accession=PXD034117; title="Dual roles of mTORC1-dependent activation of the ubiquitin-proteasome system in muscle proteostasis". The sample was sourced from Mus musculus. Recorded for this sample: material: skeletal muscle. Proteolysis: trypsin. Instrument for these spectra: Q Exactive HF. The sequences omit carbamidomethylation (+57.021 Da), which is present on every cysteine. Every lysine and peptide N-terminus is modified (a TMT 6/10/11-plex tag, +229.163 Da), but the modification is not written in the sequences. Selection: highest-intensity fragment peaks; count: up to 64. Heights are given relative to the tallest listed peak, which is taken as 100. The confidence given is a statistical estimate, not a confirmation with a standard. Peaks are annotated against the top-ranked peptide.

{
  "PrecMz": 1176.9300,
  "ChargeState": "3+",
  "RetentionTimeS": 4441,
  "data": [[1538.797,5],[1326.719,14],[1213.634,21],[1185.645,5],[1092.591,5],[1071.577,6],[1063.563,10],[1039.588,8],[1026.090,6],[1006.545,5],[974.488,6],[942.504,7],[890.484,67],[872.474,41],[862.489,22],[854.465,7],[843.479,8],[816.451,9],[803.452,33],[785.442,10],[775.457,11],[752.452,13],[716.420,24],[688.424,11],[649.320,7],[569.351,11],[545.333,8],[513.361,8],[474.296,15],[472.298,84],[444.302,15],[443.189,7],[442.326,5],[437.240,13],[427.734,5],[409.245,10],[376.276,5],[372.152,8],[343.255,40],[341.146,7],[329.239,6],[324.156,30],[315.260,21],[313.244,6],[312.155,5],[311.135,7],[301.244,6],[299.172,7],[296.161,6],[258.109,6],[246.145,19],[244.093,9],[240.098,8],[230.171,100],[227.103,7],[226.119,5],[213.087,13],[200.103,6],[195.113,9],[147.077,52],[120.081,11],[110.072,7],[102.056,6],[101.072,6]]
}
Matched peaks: y1 +Q at 147.077, y2 +V at 246.145, b1 +I at 343.255, b2 +E at 472.298, b3 +P at 569.351, b4 +F at 716.420, b5 +S at 803.452, b6 +S at 890.484, b9 +PPE at 1213.634, b10 +L at 1326.719, b12 +PD at 1538.797, b15++ +VM[+15.9949]K at 1071.577, y3-H2O at 299.172, b5-H2O at 785.442, b6-H2O at 872.474, a1 at 315.260, a2 at 444.302, a4 at 688.424, a5 at 775.457, a6 at 862.489, a9 at 1185.645, int PP at 195.113, int QA at 200.103, int PD at 213.087, int PQ at 226.119, int EP at 227.103, int EQ-H2O at 240.098, int QD at 244.093, int EQ at 258.109, int PDV at 312.155, int PPE at 324.156, int PQD at 341.146, int NEQ at 372.152, int PPEL at 437.240, int ANEQ at 443.189, int PPELPD at 649.320, int PDVM[+15.9949]K at 816.451, immonium Q at 101.072, immonium E at 102.056, immonium F at 120.081, whole tag at 230.171
Putative IDs:
#1 IEPFSSPPELPDVM[+15.9949]KPQDSGGSANEQAVQ	fairly high, 90%
Modified residues: oxidation on M14
Error: +5.3 ppm
From protein: Elongin-B (Elob, P62869)
Location: 90-118
Organism: Mus musculus
Neutral mass: 3527.768 Da
Order not shown by the fragments: P7-E9, P11-D12, V13-K15, P16-A27